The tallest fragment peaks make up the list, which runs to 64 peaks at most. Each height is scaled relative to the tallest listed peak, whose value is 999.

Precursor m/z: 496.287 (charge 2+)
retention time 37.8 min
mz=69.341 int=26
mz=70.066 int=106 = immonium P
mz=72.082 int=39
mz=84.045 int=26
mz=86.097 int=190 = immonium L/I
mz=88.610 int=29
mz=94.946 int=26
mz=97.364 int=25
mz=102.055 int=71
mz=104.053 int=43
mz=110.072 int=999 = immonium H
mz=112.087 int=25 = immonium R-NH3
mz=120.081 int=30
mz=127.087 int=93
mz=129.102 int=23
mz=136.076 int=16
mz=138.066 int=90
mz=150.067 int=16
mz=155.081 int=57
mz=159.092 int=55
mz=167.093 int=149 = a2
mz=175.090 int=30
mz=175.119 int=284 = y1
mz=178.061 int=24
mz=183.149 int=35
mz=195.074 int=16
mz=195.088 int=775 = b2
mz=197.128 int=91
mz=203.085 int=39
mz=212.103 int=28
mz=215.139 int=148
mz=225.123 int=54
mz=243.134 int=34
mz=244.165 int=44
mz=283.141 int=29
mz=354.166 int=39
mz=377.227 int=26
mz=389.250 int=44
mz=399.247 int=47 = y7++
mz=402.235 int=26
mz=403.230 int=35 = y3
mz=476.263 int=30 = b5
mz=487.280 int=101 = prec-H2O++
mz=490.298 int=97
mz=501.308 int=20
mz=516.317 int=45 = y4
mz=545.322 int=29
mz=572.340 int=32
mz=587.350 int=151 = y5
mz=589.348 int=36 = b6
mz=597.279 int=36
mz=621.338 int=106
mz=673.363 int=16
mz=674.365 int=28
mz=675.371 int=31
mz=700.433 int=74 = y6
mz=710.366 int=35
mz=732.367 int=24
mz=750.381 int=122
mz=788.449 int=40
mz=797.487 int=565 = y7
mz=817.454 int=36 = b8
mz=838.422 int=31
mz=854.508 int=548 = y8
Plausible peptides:
1. HGPIALIDR | secure
Molecular formula: C44H74N14O12; Share of listed intensity explained: 68%; Backbone bonds with an ion: 7 of 8; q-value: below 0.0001; Observed mass: 990.559 Da; Residues the ladder does not order: I7-D8
Likely interfering peptide: GPGAIAGYMR, charge 2, m/z 496.75; its peaks: 155.081 is b2; 212.103 is b3; 283.141 is b4; 597.279 is y5; 710.366 is y6; 838.422 is y8

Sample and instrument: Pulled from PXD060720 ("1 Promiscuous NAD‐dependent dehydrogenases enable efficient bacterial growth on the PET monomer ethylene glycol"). The specimen is from Paracoccus denitrificans SD1. Sample conditions: material: cells. Cleavage enzyme: trypsin. The spectra come from Orbitrap Exploris 480, and fragmentation was by HCD.